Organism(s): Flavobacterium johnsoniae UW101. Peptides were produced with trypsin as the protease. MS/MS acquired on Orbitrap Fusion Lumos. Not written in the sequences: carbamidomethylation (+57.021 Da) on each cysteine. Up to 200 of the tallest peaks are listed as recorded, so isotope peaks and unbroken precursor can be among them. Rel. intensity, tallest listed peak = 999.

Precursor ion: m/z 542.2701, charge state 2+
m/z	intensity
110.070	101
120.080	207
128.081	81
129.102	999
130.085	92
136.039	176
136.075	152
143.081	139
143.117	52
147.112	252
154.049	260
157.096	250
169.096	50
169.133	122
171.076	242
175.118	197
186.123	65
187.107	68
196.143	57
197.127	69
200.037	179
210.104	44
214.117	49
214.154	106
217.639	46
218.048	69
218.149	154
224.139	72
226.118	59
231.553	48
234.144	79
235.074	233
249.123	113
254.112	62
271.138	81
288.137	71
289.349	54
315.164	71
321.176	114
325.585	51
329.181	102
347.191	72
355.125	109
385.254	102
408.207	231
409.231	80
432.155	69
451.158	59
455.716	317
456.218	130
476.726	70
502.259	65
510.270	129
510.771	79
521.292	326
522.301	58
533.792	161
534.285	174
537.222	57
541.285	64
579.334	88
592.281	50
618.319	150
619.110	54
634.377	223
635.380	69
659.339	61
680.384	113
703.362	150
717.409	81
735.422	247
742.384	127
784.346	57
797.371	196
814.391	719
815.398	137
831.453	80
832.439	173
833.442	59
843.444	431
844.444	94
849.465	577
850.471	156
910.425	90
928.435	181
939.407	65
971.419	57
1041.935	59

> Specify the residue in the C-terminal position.
K, lysine.

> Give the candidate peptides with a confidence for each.
SM(ox)NTILSSSK
Estimated confidence: very high

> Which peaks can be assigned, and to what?
129.10: y1-H2O
130.09: y1-NH3
147.11: y1
171.08: b2-CH4SO
234.14: y2
235.07: b2
321.18: y3
329.18: int(NTI)
408.21: y4
432.16: b4-H2O
510.27: precursor-CH4SO++
510.77: precursor-CH4SO++ 13C
521.29: y5
634.38: y6
635.38: y6 13C
717.41: y7-H2O
735.42: y7
831.45: y8-H2O
832.44: y8-NH3
833.44: y8-NH3 13C
849.47: y8
850.47: y8 13C
Probable co-eluting peptide: QIYTGHPLR (2+), giving y1 175.12, y3 385.25, y5 579.33, y6 680.38, y7 843.44